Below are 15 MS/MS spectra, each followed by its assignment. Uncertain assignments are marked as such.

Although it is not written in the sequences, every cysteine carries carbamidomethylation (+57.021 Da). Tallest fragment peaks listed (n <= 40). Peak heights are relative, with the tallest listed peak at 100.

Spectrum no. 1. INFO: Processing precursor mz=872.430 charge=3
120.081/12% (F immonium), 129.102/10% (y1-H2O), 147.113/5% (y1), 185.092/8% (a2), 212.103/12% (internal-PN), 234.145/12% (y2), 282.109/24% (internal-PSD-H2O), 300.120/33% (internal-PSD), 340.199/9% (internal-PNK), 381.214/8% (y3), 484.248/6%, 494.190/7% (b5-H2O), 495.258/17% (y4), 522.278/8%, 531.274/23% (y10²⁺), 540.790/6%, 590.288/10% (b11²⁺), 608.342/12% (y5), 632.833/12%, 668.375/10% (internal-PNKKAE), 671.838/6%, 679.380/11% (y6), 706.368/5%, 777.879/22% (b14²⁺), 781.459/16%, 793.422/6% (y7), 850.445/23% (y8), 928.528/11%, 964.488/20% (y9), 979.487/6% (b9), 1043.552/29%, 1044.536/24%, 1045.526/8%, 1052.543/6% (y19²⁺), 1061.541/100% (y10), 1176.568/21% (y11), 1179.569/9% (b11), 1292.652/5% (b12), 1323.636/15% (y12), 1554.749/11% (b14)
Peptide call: [Glu->pyro-Glu]-ETPSDPNKKAEIFDPNGNALNFSK
Assignment confidence: secure, 98%
Alternative assignments: none
Modified residues: cyclisation to pyroglutamate on the N-terminus; Molecular formula: C115H175N31O39; Explained intensity: 78%

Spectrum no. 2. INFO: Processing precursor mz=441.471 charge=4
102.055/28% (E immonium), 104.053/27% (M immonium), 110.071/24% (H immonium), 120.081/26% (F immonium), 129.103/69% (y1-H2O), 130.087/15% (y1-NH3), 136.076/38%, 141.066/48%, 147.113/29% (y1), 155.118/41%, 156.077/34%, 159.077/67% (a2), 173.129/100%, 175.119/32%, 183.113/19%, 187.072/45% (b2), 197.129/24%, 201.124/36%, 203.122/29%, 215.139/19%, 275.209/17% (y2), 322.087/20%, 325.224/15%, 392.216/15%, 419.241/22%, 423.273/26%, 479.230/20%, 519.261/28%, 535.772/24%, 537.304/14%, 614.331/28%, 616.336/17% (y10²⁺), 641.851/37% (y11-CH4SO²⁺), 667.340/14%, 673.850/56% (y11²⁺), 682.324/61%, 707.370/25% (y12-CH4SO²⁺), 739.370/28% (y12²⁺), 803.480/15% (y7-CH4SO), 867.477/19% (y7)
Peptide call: GEVMDLNHGQM[Oxidation]FLKK
Assignment confidence: secure, 99%
Alternative assignments: none
Modified residues: oxidation on M11; Molecular formula: C76H123N21O23S2; Explained intensity: 43%

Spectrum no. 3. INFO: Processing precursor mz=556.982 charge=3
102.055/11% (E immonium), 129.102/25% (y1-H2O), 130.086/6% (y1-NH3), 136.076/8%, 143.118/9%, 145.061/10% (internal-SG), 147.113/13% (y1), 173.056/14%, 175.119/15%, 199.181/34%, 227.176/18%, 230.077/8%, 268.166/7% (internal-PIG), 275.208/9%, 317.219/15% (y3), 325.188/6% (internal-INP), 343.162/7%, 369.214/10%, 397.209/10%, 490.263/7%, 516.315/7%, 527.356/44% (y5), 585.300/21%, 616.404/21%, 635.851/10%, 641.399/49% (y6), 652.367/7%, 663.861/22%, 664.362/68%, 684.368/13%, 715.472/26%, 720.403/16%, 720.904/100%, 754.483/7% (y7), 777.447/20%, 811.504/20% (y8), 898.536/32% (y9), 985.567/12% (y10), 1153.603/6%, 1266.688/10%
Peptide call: [Acetyl]-EGLKN[Deamidated]VSSGINPIGIK
Assignment confidence: favoured, 65%
Alternative assignments: [Acetyl]-EGLKNVSSGINPIGIK selected as M+1 - outside chance, 25%

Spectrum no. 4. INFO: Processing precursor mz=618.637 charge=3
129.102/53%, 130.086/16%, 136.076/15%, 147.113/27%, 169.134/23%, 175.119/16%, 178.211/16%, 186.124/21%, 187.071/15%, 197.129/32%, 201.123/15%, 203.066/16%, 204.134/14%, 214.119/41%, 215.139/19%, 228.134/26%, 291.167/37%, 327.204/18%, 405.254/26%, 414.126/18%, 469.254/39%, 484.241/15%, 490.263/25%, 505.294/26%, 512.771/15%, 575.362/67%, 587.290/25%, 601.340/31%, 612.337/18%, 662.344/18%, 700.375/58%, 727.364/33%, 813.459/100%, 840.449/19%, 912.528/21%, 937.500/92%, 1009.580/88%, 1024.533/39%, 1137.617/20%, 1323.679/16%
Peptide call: unknown

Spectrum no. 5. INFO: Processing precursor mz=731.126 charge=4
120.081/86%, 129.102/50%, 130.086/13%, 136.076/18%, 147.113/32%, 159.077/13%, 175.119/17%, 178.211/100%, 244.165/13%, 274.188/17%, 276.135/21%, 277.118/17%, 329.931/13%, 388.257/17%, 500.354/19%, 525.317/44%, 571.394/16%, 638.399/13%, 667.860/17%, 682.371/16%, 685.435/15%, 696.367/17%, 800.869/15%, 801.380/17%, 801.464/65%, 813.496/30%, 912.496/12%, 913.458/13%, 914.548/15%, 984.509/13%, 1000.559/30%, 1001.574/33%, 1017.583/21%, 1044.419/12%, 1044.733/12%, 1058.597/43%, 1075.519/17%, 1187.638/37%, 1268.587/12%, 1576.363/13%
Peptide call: unknown

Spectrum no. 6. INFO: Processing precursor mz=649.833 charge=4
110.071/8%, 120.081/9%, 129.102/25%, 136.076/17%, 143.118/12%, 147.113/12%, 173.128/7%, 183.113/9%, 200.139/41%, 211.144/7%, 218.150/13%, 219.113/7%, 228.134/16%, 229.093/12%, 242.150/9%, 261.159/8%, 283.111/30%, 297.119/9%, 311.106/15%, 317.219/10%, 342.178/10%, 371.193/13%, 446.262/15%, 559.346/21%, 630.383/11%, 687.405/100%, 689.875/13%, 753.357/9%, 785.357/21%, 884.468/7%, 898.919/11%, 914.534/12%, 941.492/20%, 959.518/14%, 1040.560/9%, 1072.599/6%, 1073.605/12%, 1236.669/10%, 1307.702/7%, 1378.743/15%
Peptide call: unidentified

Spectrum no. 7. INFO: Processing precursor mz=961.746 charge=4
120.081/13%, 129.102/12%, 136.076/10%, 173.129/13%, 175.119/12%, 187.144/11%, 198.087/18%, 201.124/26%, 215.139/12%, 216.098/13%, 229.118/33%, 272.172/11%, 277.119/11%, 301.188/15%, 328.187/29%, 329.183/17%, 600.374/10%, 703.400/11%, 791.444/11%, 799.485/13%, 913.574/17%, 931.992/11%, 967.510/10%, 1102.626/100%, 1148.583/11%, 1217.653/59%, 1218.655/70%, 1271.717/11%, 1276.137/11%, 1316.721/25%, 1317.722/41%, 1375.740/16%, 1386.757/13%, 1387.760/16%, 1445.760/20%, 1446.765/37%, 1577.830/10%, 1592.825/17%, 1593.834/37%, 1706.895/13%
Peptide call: unknown

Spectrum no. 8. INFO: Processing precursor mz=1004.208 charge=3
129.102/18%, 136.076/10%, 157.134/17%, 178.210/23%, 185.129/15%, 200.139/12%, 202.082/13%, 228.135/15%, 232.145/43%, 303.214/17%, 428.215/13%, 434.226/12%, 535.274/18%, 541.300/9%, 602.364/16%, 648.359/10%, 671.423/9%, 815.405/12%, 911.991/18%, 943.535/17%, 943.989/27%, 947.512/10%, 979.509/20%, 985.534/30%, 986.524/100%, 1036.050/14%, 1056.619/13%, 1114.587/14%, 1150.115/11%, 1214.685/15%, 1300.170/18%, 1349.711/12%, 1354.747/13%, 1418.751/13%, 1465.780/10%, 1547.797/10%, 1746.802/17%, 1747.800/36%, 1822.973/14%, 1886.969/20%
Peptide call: no peptide assigned

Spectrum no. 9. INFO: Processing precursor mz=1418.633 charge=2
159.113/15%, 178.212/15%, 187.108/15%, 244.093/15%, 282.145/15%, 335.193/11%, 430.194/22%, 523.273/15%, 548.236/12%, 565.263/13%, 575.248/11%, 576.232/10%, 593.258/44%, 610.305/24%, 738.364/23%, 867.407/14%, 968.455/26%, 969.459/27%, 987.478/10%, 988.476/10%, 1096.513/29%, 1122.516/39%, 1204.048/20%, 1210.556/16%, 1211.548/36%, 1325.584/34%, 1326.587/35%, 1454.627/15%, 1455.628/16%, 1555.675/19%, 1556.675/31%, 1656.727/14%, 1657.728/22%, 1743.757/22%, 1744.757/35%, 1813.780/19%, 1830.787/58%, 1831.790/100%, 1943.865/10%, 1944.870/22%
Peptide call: no confident match

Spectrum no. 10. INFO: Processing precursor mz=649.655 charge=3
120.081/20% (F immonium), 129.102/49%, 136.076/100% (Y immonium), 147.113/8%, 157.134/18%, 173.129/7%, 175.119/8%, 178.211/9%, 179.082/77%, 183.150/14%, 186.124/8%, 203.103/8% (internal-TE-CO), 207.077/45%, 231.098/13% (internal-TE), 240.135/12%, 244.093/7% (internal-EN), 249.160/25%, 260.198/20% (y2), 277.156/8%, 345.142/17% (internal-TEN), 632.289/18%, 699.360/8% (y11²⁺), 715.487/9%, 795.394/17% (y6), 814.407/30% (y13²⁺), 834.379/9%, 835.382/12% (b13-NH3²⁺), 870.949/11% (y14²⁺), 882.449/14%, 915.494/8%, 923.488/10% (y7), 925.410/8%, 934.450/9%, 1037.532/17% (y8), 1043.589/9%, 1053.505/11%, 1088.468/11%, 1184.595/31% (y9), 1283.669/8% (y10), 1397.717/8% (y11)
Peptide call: [Acetyl]-YLTENVFNKYDQEKL selected as M+1
Assignment confidence: secure, 99%
Alternative assignments: none
Modified residues: acetylation on the N-terminus; Molecular formula: C89H132N20O29; Explained intensity: 46%

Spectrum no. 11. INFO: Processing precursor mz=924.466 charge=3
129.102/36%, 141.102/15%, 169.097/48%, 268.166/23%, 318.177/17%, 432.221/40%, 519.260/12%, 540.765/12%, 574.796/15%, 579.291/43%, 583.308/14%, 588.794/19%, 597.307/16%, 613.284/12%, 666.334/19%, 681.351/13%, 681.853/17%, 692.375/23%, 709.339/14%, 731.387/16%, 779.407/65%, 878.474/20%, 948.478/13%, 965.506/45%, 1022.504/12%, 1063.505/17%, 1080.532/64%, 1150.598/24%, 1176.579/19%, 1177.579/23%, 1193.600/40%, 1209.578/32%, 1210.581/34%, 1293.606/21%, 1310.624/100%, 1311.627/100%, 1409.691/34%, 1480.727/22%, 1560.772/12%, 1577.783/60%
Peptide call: unknown

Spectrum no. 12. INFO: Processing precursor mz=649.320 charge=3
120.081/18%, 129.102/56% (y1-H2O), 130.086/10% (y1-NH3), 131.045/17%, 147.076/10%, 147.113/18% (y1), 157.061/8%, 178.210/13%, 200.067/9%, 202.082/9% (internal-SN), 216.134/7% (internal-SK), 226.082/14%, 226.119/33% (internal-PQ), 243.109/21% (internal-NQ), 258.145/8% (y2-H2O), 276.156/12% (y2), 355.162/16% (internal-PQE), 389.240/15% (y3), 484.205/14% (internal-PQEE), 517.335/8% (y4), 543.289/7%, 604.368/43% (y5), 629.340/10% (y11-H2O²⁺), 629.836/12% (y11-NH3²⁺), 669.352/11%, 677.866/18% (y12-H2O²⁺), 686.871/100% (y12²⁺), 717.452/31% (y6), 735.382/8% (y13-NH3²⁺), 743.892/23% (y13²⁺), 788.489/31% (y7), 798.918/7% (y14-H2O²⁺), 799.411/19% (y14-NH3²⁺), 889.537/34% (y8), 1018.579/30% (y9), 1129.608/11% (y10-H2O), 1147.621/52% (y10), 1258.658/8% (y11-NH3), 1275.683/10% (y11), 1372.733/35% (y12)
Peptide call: [Acetyl]-SSNQNPQEETAISKLEK selected as M+1
Assignment confidence: favoured, 75%
Alternative assignments: [Acetyl]-SSN[Deamidated]QNPQEETAISKLEK - outside chance, 20%

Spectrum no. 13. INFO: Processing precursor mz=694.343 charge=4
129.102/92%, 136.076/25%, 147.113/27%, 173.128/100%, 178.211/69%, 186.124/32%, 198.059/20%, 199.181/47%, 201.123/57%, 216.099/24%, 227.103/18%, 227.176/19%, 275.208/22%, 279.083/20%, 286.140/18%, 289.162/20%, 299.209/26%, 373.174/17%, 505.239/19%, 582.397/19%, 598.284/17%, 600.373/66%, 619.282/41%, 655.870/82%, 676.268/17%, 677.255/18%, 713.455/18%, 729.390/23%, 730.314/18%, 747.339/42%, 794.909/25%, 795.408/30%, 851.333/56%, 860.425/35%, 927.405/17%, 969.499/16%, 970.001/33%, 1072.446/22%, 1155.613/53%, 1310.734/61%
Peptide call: no confident match

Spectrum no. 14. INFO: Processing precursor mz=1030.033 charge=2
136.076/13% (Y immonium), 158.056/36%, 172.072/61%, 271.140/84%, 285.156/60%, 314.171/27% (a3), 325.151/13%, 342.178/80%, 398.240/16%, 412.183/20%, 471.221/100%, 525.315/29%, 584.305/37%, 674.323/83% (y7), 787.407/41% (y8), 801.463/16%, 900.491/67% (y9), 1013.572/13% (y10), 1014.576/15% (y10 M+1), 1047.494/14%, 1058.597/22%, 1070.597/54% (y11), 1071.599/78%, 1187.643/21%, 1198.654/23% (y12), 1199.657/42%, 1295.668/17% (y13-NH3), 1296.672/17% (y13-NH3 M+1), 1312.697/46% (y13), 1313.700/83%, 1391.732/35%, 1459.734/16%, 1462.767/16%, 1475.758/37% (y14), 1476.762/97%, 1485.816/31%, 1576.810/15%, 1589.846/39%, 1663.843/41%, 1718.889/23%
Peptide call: [Acetyl]-N[Deamidated]IAELYNQGILISNSGGPR
Assignment confidence: probable, 90%
Alternative assignments: none
Modified residues: acetylation on the N-terminus and deamidation on N1; Molecular formula: C89H143N25O31; Explained intensity: 29%

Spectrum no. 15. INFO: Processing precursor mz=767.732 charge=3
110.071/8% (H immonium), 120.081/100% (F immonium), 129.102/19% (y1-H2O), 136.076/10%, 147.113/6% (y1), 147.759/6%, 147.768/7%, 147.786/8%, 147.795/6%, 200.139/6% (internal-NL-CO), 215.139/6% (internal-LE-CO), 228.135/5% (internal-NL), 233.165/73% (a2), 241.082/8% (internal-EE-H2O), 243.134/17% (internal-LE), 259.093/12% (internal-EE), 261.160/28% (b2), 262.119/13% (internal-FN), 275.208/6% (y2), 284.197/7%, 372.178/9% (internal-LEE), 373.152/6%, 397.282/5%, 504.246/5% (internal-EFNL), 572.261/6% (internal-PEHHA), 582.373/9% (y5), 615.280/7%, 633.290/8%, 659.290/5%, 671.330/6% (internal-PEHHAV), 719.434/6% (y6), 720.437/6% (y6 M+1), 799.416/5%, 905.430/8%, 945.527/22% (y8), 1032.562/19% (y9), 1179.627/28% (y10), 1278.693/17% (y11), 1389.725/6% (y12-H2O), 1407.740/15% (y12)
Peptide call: FLEEFNLEVFSPEHHAVKK selected as M+1
Assignment confidence: probable, 90%
Alternative assignments: none
Modified residues: none; Molecular formula: C108H158N26O30; Explained intensity: 84%

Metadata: This sample is of Borreliella burgdorferi origin.